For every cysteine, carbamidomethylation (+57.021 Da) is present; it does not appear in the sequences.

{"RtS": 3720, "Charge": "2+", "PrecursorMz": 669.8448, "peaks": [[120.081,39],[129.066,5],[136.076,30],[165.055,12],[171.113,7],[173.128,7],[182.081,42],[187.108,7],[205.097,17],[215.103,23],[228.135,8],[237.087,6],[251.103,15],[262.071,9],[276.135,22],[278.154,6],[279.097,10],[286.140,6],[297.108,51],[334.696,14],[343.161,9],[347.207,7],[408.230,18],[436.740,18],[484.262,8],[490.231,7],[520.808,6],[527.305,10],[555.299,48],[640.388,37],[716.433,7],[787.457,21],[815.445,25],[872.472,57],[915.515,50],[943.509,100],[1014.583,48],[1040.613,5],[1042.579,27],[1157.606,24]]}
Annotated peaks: imm F = 120.081 | internal-GA = 129.066 | imm Y = 136.076 | internal-AV = 171.113 | y1 = 182.081 | internal-VD-CO = 187.108 | internal-FG = 205.097 | internal-VD = 215.103 | internal-GAV = 228.135 | internal-FGA = 276.135 | y2-H2O = 279.097 | internal-AVD = 286.140 | y2 = 297.108 | b6++ = 334.696 | internal-GAVD = 343.161 | b7++ = 408.230 | b8++ = 436.740 | b4 = 484.262 | a5 = 527.305 | b5 = 555.299 | a7 = 787.457 | b7 = 815.445 | b8 = 872.472 | a9 = 915.515 | b9 = 943.509 | a10 = 1014.583 | b10 = 1042.579 | b11 = 1157.606
Possible identities: {"RNVNAIFGAVDY": "99%"}
Modified residues: none; Molecular formula: C60H91N17O18; Calculated monoisotopic mass: 1337.6728 Da; Mass error: +1.7 ppm; Bond coverage: 8 of 11; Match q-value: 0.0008; Taxon: Dehalobacter restrictus

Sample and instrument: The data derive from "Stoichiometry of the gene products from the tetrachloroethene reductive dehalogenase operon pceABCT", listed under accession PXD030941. Species sampled: Dehalobacter restrictus. Digestion enzyme: trypsin. Acquisition details: instrument Orbitrap Exploris 480, fragmentation HCD.